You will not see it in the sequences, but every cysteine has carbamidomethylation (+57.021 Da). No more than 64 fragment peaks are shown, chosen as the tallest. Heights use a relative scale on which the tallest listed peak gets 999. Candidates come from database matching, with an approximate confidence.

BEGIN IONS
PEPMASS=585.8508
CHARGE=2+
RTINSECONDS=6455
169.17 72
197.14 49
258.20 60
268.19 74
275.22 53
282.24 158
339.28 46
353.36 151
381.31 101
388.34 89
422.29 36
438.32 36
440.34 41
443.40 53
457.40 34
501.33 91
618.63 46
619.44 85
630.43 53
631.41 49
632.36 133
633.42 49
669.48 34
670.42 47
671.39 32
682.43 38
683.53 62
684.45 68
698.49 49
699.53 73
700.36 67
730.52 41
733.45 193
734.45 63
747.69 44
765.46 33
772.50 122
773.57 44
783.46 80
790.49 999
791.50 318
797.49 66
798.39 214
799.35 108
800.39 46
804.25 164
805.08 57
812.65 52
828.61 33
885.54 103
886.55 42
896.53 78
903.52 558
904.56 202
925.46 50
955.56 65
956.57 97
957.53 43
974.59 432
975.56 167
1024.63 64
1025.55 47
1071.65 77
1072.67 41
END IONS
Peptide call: VPALGTMLIQK, very high, 99%
Molecular formula: C53H95N13O14S
Monoisotopic mass: 1169.6842 Da
Share of listed intensity explained: 70%
Backbone bonds with an ion: 10 of 10
Taxon: Bdellovibrio bacteriovorus
Precursor neutral mass: 1169.687 Da
Peak identities: {"169.17": "a2", "197.14": "b2", "258.20": "y2-NH3", "268.19": "b3", "275.22": "y2", "353.36": "a4", "381.31": "b4", "388.34": "y3", "438.32": "b5", "501.33": "y4", "632.36": "y5", "633.42": "y5 isotope", "670.42": "b7", "733.45": "y6", "734.45": "y6 isotope", "765.46": "b8-H2O", "772.50": "y7-H2O", "773.57": "y7-H2O isotope", "783.46": "b8", "790.49": "y7", "791.50": "y7 isotope", "885.54": "y8-H2O", "896.53": "b9", "903.52": "y8", "904.56": "y8 isotope", "956.57": "y9-H2O", "974.59": "y9", "975.56": "y9 isotope", "1024.63": "b10", "1025.55": "b10 isotope", "1071.65": "y10", "1072.67": "y10 isotope"}

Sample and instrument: Sample conditions: organism: Bdellovibrio bacteriovorus; material: cells; extract: sucrose gradient top fraction (soluble cytosolic proteins); method: LTQ Orbitrap Velos, CID, 120 min stepped gradient. Proteins were cut into peptides with trypsin. Note that fragmentation was by CID. MS2 resolution: low (0.5 m/z tolerance).